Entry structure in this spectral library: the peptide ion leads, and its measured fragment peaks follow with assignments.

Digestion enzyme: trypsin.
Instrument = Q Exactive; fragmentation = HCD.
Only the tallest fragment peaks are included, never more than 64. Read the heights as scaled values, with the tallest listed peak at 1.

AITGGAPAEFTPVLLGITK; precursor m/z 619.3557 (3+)
    1217.722, 0.062 "y(11)+"
    1088.672, 0.109 "y(10)+"
    941.606, 0.154 "y(9)+"
    939.566, 0.155
    925.573, 0.218
    915.455, 0.060 "b(10)+"
    840.556, 0.873 "y(8)+"
    828.520, 0.063
    826.478, 0.291
    809.456, 0.059
    768.386, 0.177 "b(9)+"
    750.383, 0.074 "b(9)-H2O+"
    743.500, 0.109 "y(7)+"
    731.331, 0.067
    715.437, 0.170
    713.395, 0.267
    696.368, 0.133
    693.406, 0.103 "y(13)++"
    684.399, 0.144 "y(13)-H2O++"
    644.435, 0.283 "y(6)+"
    602.356, 0.088
    593.404, 0.081 "int. PVLLGI"
    574.332, 0.069
    546.255, 0.095 "int. PAEFT"
    531.352, 0.150 "y(5)+"
    528.244, 0.060
    500.288, 0.081
    480.318, 0.096 "int. PVLLG"
    471.253, 0.093 "b(6)+"
    463.289, 0.330
    445.206, 0.102 "int. PAEF"
    420.781, 0.346 "y(8)++"
    418.266, 0.173 "y(4)+"
    411.299, 0.135
    383.304, 0.062
    310.213, 0.095 "int. PVL"
    298.212, 0.297
    298.140, 0.194 "int. PAE"
    287.135, 0.084 "int. TGGA"
    286.176, 0.067 "b(3)+"
    284.174, 0.098
    272.172, 1.000
    248.160, 0.093 "y(2)+"
    227.175, 0.092 "int. LL"
    216.098, 0.130 "int. TGG"
    215.139, 0.067 "int. IT"
    211.145, 0.122
    201.123, 0.124 "y(4)-NH3++"
    199.180, 0.085 "int. LL-CO"
    197.129, 0.134 "int. PV"
    185.128, 0.447 "b(2)+"
    183.149, 0.150
    175.119, 0.142
    171.091, 0.138
    169.134, 0.146 "int. PV-CO"
    169.097, 0.095 "int. AP"
    157.134, 0.630 "a(2)+"
    147.113, 0.068 "y(1)+"
    144.081, 0.106
    143.118, 0.086
    141.102, 0.074 "int. AP-CO"
    136.076, 0.130
    130.065, 0.089
    129.102, 0.141 "y(1)-H2O+"
Assignment confidence: confident